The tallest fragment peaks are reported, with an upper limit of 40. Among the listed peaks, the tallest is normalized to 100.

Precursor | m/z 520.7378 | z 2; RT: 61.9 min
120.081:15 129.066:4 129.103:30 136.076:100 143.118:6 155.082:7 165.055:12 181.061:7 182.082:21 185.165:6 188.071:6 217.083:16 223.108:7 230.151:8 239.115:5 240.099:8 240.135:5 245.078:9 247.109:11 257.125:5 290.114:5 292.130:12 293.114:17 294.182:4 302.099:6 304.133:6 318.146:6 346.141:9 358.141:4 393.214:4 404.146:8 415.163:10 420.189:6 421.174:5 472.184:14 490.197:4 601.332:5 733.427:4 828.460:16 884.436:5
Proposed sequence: (pyro)-QAYSGIQQY
Reliability: good, 90%
PTMs: cyclisation to pyroglutamate on the N-terminus | Theoretical neutral mass: 1039.4611 Da | Precursor mass error: -0.0 ppm | Explained intensity: 50% | Cleavages seen: 3 of 8 | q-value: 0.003 | Order not shown by the fragments: Q1-Y3, S4-G5, I6-Q8
Matched peaks:
- 136.076: immonium Y
- 182.082: y1
- 293.114: y2-NH3
- 472.184: b5-H2O
- 292.130: y2-H2O
- 415.163: b4-H2O
- 346.141: b3
- 155.082: a2
- 420.189: y3-H2O
- 318.146: a3
- 421.174: y3-NH3
- 257.125: internal QQ
- 490.197: b5

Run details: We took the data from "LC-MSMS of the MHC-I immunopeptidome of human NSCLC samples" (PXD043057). Sample organism: Homo sapiens. Conditions of this sample: material: lung tumor tissue; clinical group: non-small cell lung carcinoma; extract: MHC class I immunoprecipitation (W6/32), eluted peptides. The analysis was done without digesting the sample with a protease. The instrument in this experiment was orbitrap.